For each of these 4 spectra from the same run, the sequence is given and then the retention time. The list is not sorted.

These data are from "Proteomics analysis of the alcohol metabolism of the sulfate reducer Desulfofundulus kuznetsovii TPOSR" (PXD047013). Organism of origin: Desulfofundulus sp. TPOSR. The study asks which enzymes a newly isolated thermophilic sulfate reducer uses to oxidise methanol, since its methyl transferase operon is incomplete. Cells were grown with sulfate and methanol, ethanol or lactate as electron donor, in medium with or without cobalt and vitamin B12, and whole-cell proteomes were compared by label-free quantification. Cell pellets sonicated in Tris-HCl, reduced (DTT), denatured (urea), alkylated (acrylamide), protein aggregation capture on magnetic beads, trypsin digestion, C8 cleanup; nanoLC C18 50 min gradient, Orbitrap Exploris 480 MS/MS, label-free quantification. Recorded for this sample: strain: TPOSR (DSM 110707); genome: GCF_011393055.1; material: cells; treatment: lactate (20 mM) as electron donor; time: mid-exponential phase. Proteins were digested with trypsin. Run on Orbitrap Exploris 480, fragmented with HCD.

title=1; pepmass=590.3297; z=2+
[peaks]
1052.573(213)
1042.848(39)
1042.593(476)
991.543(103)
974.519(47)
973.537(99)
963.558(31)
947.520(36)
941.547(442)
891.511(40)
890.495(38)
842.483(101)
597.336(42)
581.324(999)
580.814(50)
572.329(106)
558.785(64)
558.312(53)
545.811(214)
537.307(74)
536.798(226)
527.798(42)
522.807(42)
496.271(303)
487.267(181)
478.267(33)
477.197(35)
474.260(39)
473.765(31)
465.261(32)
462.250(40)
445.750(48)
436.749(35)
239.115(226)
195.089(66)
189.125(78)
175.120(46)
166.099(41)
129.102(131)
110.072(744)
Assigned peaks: 189.125 y2, 842.483 y8, 941.547 y9, 1042.593 y10, 239.115 b2, 890.495 b8, 445.750 b8(2+), 991.543 b9, 496.271 b9(2+), 545.811 b10(2+), 436.749 b8-H2O(2+), 973.537 b9-H2O, 974.519 b9-NH3, 487.267 b9-H2O(2+), 536.798 b10-H2O(2+), 581.324 prec-H2O(2+), 110.072 imm. H
Top candidate: HTVERPVATVA (0.99)
Eluted at 11.2 min

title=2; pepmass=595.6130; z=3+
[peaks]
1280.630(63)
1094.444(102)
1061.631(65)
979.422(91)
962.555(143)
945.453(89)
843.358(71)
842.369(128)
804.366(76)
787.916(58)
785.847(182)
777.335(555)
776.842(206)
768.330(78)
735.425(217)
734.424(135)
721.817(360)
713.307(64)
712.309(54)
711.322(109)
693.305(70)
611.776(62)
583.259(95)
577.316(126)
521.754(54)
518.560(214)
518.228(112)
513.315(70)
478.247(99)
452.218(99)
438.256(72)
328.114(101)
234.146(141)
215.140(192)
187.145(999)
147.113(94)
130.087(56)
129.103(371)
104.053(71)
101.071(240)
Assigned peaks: 147.113 y1, 234.146 y2, 452.218 y4, 583.259 y5, 711.322 y6, 842.369 y7, 979.422 y8, 1094.444 y9, 611.776 y10(2+), 693.305 y11(2+), 721.817 y12(2+), 785.847 y13(2+), 215.140 b2, 129.103 y1-H2O, 130.087 y1-NH3, 713.307 y12-NH3(2+), 776.842 y13-H2O(2+), 777.335 y13-NH3(2+), 187.145 a2, 101.071 imm. Q, 104.053 imm. M
Top candidate: TLQGYKDHMQMSMSK (0.99)
Eluted at 23.2 min

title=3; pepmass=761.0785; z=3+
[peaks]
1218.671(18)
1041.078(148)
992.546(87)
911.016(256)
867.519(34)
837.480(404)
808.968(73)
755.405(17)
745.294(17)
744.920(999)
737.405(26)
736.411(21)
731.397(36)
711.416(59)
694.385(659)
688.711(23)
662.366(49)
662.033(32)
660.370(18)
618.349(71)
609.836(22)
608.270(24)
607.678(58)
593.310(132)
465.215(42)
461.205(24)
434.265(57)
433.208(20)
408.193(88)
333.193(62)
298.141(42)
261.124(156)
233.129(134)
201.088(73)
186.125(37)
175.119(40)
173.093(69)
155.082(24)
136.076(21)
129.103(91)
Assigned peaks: 175.119 y1, 711.416 y6, 867.519 y7, 434.265 y7(2+), 618.349 y11(2+), 744.920 y14(2+), 808.968 y15(2+), 837.480 y16(2+), 911.016 y17(2+), 992.546 y18(2+), 662.033 y18(3+), 1041.078 y19(2+), 201.088 b2, 298.141 b3, 461.205 b4, 608.270 b5, 694.385 y6-NH3, 1218.671 y11-NH3, 609.836 y11-NH3(2+), 736.411 y14-NH3(2+), 173.093 a2, 433.208 a4, 755.405 prec-NH3(3+), 155.082 internal-PG, 186.125 internal-GK, 233.129 internal-PY-CO, 261.124 internal-PY, 333.193 internal-FGK, 408.193 internal-PYF, 465.215 internal-PYFG, 593.310 internal-PYFGK, 136.076 imm. Y, 662.366 y18(3+) iso1
Top candidate: AEPYFGKPGVPGVDRPPTQLR (0.99)
Eluted at 31.4 min

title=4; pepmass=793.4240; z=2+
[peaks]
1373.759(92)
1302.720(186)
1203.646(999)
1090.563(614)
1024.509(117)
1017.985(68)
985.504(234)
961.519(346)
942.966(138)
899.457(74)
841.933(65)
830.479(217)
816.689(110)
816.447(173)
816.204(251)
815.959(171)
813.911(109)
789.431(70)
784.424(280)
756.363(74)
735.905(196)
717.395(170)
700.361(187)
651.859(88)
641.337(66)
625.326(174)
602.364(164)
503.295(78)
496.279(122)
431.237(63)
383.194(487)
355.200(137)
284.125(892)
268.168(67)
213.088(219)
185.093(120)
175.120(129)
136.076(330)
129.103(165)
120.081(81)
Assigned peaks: 175.120 y1, 503.295 y4, 602.364 y5, 717.395 y6, 830.479 y7, 961.519 y8, 1090.563 y9, 1203.646 y10, 1302.720 y11, 651.859 y11(2+), 1373.759 y12, 735.905 y13(2+), 213.088 b2, 284.125 b3, 383.194 b4, 496.279 b5, 625.326 b6, 756.363 b7, 700.361 y6-NH3, 185.093 a2, 355.200 a4, 784.424 prec-H2O(2+), 268.168 internal-PAV, 641.337 internal-PAVLEM
Top candidate: DPAVLEMIDVAKER (0.99)
Eluted at 36.8 min